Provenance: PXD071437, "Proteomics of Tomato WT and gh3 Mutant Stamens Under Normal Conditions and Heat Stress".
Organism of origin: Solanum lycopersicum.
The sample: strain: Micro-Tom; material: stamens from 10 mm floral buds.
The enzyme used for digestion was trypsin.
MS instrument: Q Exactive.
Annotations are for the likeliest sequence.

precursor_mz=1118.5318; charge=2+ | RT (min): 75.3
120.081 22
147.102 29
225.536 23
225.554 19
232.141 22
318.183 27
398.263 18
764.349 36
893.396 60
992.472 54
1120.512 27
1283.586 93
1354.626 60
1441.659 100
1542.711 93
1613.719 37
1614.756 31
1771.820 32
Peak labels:
y2+ +GR	232.141
y8+	764.349
y9+ +E	893.396
y10+ +V	992.472
y11+ +Q	1120.512
y12+ +Y	1283.586
y13+ +A	1354.626
y14+ +S	1441.659
y15+ +T	1542.711
y16+ +A	1613.719
y18+ +GT	1771.820
b3+ +GFI	318.183
imm F	120.081
First choice: GFIFGTATSAYQVEGSASTEGR
Confidence: high
Also possible: none close
Modified residues: none | Formula: C97H146N26O35 | Error: +2.1 ppm | Explained intensity: 85% | Bond coverage: 12 of 21 | From protein: Uncharacterized protein (A0A3Q7FW21) | Taxon: Solanum lycopersicum | Observed mass: 2235.049 Da | Order taken from the database: G1-I3, G5-T6, G15-E20, G21-R22